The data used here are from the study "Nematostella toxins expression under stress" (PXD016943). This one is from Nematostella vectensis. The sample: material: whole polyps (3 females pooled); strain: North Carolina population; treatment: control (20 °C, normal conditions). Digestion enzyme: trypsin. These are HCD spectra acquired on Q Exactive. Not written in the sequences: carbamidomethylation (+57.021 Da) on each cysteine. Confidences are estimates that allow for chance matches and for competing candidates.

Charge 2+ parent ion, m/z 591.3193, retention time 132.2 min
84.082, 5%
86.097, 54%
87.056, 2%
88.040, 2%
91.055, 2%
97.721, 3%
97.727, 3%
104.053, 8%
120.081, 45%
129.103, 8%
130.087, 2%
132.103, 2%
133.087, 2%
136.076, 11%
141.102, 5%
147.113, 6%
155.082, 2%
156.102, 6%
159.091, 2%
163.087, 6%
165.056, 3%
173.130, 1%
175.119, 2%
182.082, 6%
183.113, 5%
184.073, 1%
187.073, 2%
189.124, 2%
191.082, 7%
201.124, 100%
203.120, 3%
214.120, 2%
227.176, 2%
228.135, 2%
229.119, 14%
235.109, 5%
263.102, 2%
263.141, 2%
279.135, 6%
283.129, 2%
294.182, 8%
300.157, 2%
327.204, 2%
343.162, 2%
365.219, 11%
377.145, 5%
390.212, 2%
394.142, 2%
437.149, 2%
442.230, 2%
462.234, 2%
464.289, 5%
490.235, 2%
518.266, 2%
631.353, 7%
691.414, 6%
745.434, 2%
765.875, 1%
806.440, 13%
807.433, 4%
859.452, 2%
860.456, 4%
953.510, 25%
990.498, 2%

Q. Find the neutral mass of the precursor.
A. 1180.624 Da, where the mass equals 2 times (m/z − 1.00728).

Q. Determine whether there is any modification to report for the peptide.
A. No reportable modification.

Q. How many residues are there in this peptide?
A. Peptide length = 10 residues.

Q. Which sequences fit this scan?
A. DIFDNLVAFK
Est. probability: 99%

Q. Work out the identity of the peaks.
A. 84.082 is imm(K-NH3) | 86.097 is imm(L/I) | 87.056 is imm(N) | 88.040 is a1 | 120.081 is imm(F) | 129.103 is y1-H2O | 130.087 is y1-NH3 | 147.113 is y1 | 201.124 is a2 | 228.135 is internal NL | 229.119 is b2 | 235.109 is internal FD-CO | 263.102 is internal FD | 294.182 is y2 | 327.204 is internal NLV | 343.162 is internal DNL | 365.219 is y3 | 377.145 is internal FDN | 442.230 is internal DNLV | 464.289 is y4 | 691.414 is y6 | 806.440 is y7 | 953.510 is y8

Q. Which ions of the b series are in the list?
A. b2.

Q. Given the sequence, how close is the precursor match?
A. Compared with the calculated m/z (591.3137), the error amounts to +9.5 ppm.

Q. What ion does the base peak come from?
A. m/z 201.124 = a2; the first 2 residues (DI), charge 1+, minus CO.